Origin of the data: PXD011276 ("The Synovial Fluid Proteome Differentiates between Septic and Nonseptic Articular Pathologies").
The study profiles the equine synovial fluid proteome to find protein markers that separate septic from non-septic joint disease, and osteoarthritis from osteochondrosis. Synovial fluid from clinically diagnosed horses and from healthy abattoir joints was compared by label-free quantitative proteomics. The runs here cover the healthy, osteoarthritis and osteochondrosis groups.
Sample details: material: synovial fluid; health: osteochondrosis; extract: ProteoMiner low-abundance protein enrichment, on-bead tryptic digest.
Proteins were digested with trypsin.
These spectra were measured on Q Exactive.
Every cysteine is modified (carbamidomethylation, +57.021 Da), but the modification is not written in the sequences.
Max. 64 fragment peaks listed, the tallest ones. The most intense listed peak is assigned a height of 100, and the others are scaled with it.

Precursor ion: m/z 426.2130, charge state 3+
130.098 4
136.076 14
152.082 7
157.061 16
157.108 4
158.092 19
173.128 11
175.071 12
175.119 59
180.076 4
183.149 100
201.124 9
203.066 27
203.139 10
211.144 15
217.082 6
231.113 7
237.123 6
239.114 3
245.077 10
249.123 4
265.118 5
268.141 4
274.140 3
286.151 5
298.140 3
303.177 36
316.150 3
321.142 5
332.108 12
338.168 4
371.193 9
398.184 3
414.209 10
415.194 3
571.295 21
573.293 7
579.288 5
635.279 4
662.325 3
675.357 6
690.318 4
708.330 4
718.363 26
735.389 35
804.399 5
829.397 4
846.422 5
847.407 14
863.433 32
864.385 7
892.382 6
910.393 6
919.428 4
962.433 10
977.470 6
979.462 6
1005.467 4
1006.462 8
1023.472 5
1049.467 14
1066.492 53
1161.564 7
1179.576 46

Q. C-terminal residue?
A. Residue: arginine (R).

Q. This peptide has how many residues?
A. It contains 12 residues.

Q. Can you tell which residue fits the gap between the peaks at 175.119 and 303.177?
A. Delta = 128.058; match: glutamine (Q) (residue mass 128.059).

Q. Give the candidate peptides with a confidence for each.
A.
1. ISAGSGEFPQQR	0.98

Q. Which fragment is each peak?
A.
  175.119 y1
  303.177 y2
  158.092 y1-NH3
  173.128 a2
  414.209 y3-NH3
  201.124 b2
  675.357 y5
  804.399 y6
  286.151 y2-NH3
  1005.467 y9
  157.108 y1-H2O

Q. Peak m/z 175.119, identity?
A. m/z 175.119 is labelled y1, which refers to the last residue (R), charge 1+.